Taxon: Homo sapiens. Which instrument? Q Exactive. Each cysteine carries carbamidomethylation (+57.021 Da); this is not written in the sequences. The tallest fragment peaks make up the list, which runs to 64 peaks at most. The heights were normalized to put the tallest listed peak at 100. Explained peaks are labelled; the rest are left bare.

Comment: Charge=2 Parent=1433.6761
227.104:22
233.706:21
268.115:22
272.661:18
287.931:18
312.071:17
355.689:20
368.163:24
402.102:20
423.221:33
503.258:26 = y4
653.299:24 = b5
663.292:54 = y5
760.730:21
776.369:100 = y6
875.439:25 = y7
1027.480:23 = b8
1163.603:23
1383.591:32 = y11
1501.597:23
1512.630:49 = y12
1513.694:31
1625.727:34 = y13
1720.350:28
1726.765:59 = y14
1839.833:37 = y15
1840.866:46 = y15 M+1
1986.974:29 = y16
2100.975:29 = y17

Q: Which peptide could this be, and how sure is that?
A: VFDQYLNFITLEDDMFVLCNQNK, 99%